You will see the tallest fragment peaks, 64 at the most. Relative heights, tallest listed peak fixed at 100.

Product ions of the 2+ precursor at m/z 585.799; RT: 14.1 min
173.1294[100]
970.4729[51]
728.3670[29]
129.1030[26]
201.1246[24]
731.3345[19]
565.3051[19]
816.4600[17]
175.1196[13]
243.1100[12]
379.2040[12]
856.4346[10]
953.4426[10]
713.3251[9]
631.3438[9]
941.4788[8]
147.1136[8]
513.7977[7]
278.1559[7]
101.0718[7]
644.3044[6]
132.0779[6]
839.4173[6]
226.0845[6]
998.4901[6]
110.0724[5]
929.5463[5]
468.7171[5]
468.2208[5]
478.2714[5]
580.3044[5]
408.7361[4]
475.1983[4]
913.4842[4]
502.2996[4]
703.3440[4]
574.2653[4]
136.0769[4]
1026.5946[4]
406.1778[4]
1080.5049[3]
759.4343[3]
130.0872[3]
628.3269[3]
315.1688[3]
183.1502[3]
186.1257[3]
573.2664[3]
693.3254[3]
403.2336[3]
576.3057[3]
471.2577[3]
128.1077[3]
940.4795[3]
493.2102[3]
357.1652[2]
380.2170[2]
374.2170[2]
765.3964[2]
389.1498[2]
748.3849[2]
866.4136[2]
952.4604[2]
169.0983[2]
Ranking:
1) TVNQYSVTMK (prob. 0.99)
Formula: C50H83N13O17S; Monoisotopic mass: 1169.5751 Da; Matched intensity: 62%; Backbone bonds with an ion: 8 of 9; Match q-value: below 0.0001; Source protein: ATP-dependent zinc metalloprotease FtsH (ftsH, A0A8S0W6J9); Position in protein: 58-67; Taxon: Acididesulfobacillus acetoxydans; Measured neutral mass: 1169.583 Da; Stretches of unproven order: T1-V2
Identified fragments:
173.1294[100] = a2
970.4729[51] = y8
728.3670[29] = y6
129.1030[26] = y1-H2O
201.1246[24] = b2
731.3345[19] = ?
565.3051[19] = y5
816.4600[17] = ?
175.1196[13] = ?
243.1100[12] = int. NQ
379.2040[12] = y3
856.4346[10] = y7
953.4426[10] = y8-NH3
713.3251[9] = ?
631.3438[9] = ?
941.4788[8] = ?
147.1136[8] = y1
513.7977[7] = ?
278.1559[7] = y2
101.0718[7] = imm Q
644.3044[6] = ?
132.0779[6] = ?
839.4173[6] = ?
226.0845[6] = ?
998.4901[6] = ?
110.0724[5] = ?
929.5463[5] = ?
468.7171[5] = ?
468.2208[5] = ?
478.2714[5] = y4
580.3044[5] = ?
408.7361[4] = ?
475.1983[4] = ?
913.4842[4] = ?
502.2996[4] = ?
703.3440[4] = ?
574.2653[4] = ?
136.0769[4] = imm Y
1026.5946[4] = ?
406.1778[4] = int. NQY
1080.5049[3] = ?
759.4343[3] = ?
130.0872[3] = y1-NH3
628.3269[3] = ?
315.1688[3] = b3
183.1502[3] = ?
186.1257[3] = ?
573.2664[3] = ?
693.3254[3] = b6
403.2336[3] = ?
576.3057[3] = ?
471.2577[3] = ?
128.1077[3] = ?
940.4795[3] = ?
493.2102[3] = int. NQYS
357.1652[2] = ?
380.2170[2] = ?
374.2170[2] = ?
765.3964[2] = ?
389.1498[2] = ?
748.3849[2] = ?
866.4136[2] = ?
952.4604[2] = y8-H2O
169.0983[2] = ?
Further peaks fit a co-eluting peptide: ARESEASPLGKEVLDR, charge 3, m/z 586.31; its peaks: y1 175.12, y3 403.23, y4 502.30, b5 573.27, y5 631.34, b6 644.30, b7 731.33, y7 816.46, y8 929.55, b9 941.48, b10 998.49, y9 1026.59

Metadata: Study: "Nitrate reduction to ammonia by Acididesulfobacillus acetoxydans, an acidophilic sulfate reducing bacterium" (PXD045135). Sample from Acididesulfobacillus acetoxydans. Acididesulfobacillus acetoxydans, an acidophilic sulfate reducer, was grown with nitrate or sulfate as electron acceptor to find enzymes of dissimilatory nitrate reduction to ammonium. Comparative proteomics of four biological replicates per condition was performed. The sample: strain: DSM 29876; material: cells; medium: anoxic basal medium with glycerol and yeast extract; time: mid-exponential phase; treatment: nitrate as electron acceptor (20 mM nitrate). Peptides were produced with trypsin as the protease. Tandem mass spectra were obtained on Orbitrap Exploris 480 by means of HCD fragmentation.